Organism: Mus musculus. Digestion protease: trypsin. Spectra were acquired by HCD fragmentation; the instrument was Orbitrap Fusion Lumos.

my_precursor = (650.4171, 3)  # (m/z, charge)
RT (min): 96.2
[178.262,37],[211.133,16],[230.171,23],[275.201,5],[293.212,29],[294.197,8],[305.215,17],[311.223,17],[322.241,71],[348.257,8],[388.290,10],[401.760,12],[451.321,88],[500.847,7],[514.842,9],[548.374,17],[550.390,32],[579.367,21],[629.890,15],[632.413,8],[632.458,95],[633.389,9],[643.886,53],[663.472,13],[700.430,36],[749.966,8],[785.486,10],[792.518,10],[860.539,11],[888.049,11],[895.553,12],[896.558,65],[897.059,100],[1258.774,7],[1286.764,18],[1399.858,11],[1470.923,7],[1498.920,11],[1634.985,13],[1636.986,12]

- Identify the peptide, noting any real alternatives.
  (+304.21)-VRLEILEELVK(+304.21)
Reliability: secure

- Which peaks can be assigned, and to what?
  * 451.32 = y1
* 550.39 = y2
* 663.47 = y3
* 792.52 = y4
* 401.76 = b4^2
* 514.84 = b6^2
* 579.37 = b7^2
* 1286.76 = b8
* 643.89 = b8^2
* 1399.86 = b9
* 700.43 = b9^2
* 1498.92 = b10
* 749.97 = b10^2
* 629.89 = y8-H2O^2
* 785.49 = b4-NH3
* 1258.77 = a8
* 1470.92 = a10
* 305.22 = tag ion

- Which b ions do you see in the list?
  b4, b6, b7, b8, b9 and b10.

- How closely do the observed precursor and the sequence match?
  Theoretical m/z = 650.4145, thus error = +3.9 ppm.